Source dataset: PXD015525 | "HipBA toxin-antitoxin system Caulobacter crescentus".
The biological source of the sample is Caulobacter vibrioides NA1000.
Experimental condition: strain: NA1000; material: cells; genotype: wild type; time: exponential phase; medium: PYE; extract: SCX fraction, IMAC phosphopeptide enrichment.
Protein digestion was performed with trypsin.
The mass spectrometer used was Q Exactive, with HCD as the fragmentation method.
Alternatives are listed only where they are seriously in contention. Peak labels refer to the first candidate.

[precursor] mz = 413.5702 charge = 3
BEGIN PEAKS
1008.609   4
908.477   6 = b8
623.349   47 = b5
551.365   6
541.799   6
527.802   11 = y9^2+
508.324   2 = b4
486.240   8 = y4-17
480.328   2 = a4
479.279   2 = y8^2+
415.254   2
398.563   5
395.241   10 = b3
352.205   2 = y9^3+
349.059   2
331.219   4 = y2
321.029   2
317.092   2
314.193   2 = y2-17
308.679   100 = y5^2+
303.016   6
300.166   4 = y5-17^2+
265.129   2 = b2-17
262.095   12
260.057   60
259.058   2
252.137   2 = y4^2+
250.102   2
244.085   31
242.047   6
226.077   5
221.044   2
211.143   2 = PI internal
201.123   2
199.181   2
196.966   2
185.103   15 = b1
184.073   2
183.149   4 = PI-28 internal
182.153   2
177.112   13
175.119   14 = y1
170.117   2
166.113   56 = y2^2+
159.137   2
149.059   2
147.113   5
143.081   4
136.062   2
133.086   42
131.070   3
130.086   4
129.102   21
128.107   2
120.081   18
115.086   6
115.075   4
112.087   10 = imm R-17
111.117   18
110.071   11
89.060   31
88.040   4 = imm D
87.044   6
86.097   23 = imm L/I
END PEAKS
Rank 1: [Formyl]-RPILDLGDRR (0.80)